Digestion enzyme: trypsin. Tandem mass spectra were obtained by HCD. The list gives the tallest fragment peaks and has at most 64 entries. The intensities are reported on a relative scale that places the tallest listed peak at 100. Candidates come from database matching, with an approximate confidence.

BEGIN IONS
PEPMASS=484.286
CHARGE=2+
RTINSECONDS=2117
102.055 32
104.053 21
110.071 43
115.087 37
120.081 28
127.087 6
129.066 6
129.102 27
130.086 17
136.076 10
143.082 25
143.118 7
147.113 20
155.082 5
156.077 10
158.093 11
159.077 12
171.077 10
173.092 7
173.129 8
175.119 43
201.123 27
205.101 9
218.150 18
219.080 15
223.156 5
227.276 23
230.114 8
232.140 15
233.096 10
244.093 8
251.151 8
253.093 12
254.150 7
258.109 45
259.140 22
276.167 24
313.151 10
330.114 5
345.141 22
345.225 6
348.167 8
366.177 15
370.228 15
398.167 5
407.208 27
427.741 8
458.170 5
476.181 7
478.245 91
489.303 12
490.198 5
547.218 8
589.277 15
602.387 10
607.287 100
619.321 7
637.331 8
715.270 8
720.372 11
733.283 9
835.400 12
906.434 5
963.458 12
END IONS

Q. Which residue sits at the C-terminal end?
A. K (lysine).

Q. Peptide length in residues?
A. It has 9 residues.

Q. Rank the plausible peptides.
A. IDHLGTIAK
Estimated probability: 99%

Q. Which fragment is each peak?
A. imm. H = 110.071, y1-18 = 129.102, y1-17 = 130.086, y1 = 147.113, a2 = 201.123, y2 = 218.150, b3-18 = 348.167, b3 = 366.177, y7^2+ = 370.228, y8^2+ = 427.741, y5 = 489.303, y6 = 602.387, b6-18 = 619.321, b6 = 637.331

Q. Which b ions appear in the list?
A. b3 and b6.

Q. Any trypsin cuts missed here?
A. None present.

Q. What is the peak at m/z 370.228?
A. The peak at m/z 370.228 comes from y7^2+, that is, the last 7 residues (HLGTIAK), charge 2+.

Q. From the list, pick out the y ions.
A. y1, y2, y5, y6, y7 and y8.